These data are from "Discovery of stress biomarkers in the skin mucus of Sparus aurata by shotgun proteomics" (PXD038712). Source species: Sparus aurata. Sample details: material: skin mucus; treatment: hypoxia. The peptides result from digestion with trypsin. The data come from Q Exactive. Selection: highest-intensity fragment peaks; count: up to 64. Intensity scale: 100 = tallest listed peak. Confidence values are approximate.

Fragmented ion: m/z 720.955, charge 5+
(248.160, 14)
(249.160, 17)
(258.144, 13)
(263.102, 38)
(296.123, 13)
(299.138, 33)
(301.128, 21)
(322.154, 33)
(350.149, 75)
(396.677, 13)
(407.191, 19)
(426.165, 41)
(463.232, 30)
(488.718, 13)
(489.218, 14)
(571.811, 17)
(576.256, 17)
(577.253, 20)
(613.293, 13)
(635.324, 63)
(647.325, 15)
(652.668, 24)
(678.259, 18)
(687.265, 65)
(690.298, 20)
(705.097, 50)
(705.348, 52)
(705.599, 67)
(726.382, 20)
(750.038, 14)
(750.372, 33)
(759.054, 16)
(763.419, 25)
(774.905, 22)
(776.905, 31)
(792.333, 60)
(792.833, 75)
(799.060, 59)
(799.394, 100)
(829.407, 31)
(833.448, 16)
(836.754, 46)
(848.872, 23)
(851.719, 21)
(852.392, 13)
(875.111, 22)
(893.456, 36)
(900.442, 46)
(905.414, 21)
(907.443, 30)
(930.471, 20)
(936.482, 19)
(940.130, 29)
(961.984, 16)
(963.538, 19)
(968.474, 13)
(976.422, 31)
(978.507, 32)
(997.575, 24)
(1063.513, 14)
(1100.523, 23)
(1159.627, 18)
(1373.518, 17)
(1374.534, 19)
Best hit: DFYLASSPPDSFLDDQHLTSSGSAVTVKPHPER
Posterior probability: 0.90
Matched intensity: 20% | Bond coverage: 10 of 32 | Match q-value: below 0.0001 | Precursor neutral mass: 3599.739 Da | Order not fixed by the main ion series: D1-F2, L4-P8, P9-D10, S11-H17, S20-V25, T26-V27, P29-R33
Assignments:
(248.160, 14) [unknown]
(249.160, 17) [unknown]
(258.144, 13) [int. SAV]
(263.102, 38) [b2]
(296.123, 13) [unknown]
(299.138, 33) [unknown]
(301.128, 21) [unknown]
(322.154, 33) [unknown]
(350.149, 75) [unknown]
(396.677, 13) [unknown]
(407.191, 19) [unknown]
(426.165, 41) [b3]
(463.232, 30) [unknown]
(488.718, 13) [unknown]
(489.218, 14) [unknown]
(571.811, 17) [unknown]
(576.256, 17) [unknown]
(577.253, 20) [unknown]
(613.293, 13) [unknown]
(635.324, 63) [y5]
(647.325, 15) [unknown]
(652.668, 24) [unknown]
(678.259, 18) [unknown]
(687.265, 65) [unknown]
(690.298, 20) [unknown]
(705.097, 50) [unknown]
(705.348, 52) [unknown]
(705.599, 67) [unknown]
(726.382, 20) [y14²⁺]
(750.038, 14) [unknown]
(750.372, 33) [unknown]
(759.054, 16) [unknown]
(763.419, 25) [y6]
(774.905, 22) [unknown]
(776.905, 31) [y15²⁺]
(792.333, 60) [unknown]
(792.833, 75) [unknown]
(799.060, 59) [unknown]
(799.394, 100) [unknown]
(829.407, 31) [unknown]
(833.448, 16) [y16²⁺]
(836.754, 46) [y23³⁺]
(848.872, 23) [unknown]
(851.719, 21) [unknown]
(852.392, 13) [unknown]
(875.111, 22) [unknown]
(893.456, 36) [y17-NH3²⁺]
(900.442, 46) [unknown]
(905.414, 21) [unknown]
(907.443, 30) [y25³⁺]
(930.471, 20) [unknown]
(936.482, 19) [unknown]
(940.130, 29) [unknown]
(961.984, 16) [unknown]
(963.538, 19) [y8]
(968.474, 13) [unknown]
(976.422, 31) [unknown]
(978.507, 32) [unknown]
(997.575, 24) [unknown]
(1063.513, 14) [unknown]
(1100.523, 23) [unknown]
(1159.627, 18) [unknown]
(1373.518, 17) [unknown]
(1374.534, 19) [unknown]